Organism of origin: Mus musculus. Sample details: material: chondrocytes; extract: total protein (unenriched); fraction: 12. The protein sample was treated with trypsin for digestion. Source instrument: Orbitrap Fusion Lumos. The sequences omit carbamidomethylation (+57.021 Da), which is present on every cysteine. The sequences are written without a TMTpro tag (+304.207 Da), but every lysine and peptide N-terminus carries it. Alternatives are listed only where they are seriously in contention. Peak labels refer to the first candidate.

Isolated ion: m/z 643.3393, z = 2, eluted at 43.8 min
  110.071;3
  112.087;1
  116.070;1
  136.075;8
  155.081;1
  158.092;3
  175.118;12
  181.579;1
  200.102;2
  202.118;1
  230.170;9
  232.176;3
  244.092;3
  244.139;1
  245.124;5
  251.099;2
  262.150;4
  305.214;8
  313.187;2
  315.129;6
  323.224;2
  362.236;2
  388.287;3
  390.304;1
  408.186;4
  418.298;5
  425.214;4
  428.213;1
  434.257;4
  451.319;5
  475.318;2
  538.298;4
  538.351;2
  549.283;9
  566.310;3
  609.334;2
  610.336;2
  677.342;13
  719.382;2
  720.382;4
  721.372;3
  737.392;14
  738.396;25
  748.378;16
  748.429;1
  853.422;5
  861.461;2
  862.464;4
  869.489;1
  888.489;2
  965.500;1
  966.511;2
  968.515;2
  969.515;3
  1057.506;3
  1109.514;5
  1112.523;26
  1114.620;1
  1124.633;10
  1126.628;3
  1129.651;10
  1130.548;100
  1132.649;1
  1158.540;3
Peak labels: y1+ (175.118), y2+ (262.150), y3+ (425.214), y4+ (538.298), y5+ (609.334), y6+ (737.392), b1+ (434.257), b2+ (549.283), b3+ (677.342), b4+ (748.378), b5+ (861.461), y1-NH3+ (158.092), y2-H2O+ (244.139), y2-NH3+ (245.124), y3-NH3+ (408.186), y6-H2O+ (719.382), a4+ (720.382), QAL internal (313.187), DQA internal (315.129), DQAL internal (428.213), Imm-R-NH3 (112.087), Imm-Y (136.075), whole tag (305.214)
Interpretation: EDQALYSR
Confidence: 0.99
Modified residues: only the fixed ones | Molecular formula: C49[13C]7H89N13[15N]2O19 | Calculated monoisotopic mass: 1284.6635 Da | Error: +0.4 ppm | Matched intensity: 33% | Source protein: 5-hydroxymethyl-dUMP N-hydrolase (Dnph1, Q80VJ3) | Taxon: Mus musculus | Order not shown by the fragments: none